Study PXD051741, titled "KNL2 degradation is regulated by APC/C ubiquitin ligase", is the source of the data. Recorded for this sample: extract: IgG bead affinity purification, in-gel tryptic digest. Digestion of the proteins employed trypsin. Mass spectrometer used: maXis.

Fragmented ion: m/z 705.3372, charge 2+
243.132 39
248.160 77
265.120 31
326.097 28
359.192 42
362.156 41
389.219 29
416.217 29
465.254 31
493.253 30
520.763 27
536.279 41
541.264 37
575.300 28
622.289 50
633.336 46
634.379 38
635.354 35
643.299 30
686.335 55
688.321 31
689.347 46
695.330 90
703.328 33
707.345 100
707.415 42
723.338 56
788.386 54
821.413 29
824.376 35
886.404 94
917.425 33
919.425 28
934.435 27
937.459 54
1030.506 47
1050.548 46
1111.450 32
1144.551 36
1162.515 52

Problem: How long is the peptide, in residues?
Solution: A total of 11 residues.

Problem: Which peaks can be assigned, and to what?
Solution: 248.160 y2, 788.386 y6, 917.425 y7, 1030.506 y8, 1144.551 y9, 493.253 b4, 622.289 b5, 723.338 b6, 886.404 b7, 1162.515 b9, 359.192 y3-H2O, 362.156 b3-H2O, 465.254 a4

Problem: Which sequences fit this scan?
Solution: HQNLETYFETK [0.99]

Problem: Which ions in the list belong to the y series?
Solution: y2, y6, y7, y8 and y9.

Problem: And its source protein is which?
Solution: Outer envelope protein 64, chloroplastic (OEP64, Q9LVH5), residues 269 to 279; the same sequence is also encoded elsewhere (other genes: 3).